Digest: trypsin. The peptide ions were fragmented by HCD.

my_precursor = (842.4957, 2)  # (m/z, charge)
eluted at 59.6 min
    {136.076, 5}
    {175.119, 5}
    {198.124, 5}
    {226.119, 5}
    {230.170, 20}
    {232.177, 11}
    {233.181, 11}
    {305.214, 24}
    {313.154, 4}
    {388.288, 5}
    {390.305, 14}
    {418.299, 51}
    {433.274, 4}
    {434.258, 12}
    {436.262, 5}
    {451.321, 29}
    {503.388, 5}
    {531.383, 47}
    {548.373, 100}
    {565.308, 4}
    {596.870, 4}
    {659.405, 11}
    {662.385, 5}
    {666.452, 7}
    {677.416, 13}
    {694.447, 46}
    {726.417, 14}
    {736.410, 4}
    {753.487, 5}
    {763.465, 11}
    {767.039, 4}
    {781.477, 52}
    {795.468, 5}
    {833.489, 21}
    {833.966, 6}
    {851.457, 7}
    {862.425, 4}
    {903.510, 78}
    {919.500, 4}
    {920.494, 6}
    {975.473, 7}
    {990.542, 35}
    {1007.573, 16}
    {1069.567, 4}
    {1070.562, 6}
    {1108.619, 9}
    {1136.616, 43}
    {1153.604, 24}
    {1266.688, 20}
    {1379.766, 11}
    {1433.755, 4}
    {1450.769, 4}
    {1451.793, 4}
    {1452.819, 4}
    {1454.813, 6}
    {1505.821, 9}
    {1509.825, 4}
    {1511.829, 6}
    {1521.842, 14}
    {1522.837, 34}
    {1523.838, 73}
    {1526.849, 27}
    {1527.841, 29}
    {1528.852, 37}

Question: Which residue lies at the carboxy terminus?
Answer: K = lysine.

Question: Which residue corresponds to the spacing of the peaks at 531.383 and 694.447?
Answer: The gap equals 163.064 and corresponds to tyrosine (Y), which has a residue mass of 163.063.

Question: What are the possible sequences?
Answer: (tmtpro)-LLYSPEEPK(tmtpro)
How sure: firm, 99%

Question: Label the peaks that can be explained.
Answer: immonium Y (136.08), cleaved tag (305.21), a1 (390.31), b1 (418.30), y1 (451.32), a2 (503.39), b2 (531.38), y2 (548.37), y3-H2O (659.41), a3 (666.45), y3 (677.42), b3 (694.45), a4 (753.49), b4-H2O (763.47), b4 (781.48), precursor-H2O^2 (833.49), y5 (903.51), y6 (990.54), b6 (1007.57), a7 (1108.62), b7 (1136.62), y7 (1153.60), y8 (1266.69)

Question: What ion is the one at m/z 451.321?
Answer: m/z 451.321 corresponds to y1, i.e. the last residue (K), charge 1+.